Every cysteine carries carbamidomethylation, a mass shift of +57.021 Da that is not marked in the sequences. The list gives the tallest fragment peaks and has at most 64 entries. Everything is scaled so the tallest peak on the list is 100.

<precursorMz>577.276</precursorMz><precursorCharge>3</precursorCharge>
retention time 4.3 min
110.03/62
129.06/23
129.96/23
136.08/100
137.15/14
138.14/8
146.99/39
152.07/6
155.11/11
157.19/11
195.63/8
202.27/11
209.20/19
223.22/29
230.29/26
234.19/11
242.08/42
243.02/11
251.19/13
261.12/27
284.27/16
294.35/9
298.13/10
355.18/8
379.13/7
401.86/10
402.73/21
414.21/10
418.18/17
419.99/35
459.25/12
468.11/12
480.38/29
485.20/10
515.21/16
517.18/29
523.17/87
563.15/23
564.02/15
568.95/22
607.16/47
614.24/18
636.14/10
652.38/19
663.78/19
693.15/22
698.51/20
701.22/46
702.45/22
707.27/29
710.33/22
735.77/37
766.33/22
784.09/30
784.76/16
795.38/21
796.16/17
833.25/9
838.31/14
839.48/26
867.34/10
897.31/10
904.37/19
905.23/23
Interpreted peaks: 136.08 is immonium Y, 523.17 is y15+++, 110.03 is immonium H, 607.16 is y11++, 701.22 is y6, 146.99 is y1, 735.77 is y14++, 419.99 is y7++, 784.09 is y15++, 261.12 is b2, 563.15 is y10++, 129.06 is y1-H2O, 614.24 is y5, 284.27 is y2, 515.21 is b10++, 838.31 is y7, 468.11 is y4-NH3, 485.20 is y4
Top candidate: YPGSLSSTVHSENSHK
Match confidence: 99%
Competing matches: none in contention
Modifications: none
Formula: C73H112N22O27
Calculated mass: 1728.8067 Da
Share of listed intensity explained: 45%
Bond coverage: 10 of 15
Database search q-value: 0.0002
Order not shown by the fragments: G3-L5, S7-V9, N13-S14

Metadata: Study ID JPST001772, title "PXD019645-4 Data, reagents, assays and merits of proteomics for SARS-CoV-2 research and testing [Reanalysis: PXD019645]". The protein sample was treated with trypsin for digestion. What were the spectra measured on? Orbitrap Fusion Lumos. Low-resolution MS/MS; allow 0.5 m/z on fragment masses.